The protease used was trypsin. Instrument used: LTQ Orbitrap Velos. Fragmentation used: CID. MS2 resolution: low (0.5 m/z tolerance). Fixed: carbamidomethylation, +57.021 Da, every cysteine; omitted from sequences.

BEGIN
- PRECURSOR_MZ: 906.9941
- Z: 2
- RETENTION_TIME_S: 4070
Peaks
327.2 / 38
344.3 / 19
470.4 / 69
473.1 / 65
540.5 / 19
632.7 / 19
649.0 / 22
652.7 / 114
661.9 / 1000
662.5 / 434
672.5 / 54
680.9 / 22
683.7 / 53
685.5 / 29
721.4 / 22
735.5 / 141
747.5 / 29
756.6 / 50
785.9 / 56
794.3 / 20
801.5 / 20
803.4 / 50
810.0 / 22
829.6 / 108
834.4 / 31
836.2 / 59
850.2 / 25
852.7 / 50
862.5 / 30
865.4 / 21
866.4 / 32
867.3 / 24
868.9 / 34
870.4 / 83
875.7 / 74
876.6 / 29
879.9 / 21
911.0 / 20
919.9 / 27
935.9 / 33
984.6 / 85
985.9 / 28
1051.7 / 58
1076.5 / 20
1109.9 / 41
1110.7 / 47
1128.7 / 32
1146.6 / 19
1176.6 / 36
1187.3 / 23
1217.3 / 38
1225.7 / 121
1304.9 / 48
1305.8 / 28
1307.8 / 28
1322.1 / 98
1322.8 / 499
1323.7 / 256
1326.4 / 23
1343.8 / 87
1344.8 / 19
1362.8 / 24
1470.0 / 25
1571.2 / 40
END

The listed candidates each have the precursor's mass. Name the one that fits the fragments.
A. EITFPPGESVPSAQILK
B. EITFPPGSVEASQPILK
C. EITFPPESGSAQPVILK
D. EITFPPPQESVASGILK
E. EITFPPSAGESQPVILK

EITFPPGSVEASQPILK, choice B.

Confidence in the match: 99%
Peak identities:
y4	470.4
y7	756.6
y9	984.6
y12	1225.7
y13	1322.8
y13 2+	661.9
y14	1470.0
y14 2+	735.5
b3	344.3
b8	829.6
b13	1343.8
y13-H2O	1304.9
y13 iso1	1323.7
b13 iso1	1344.8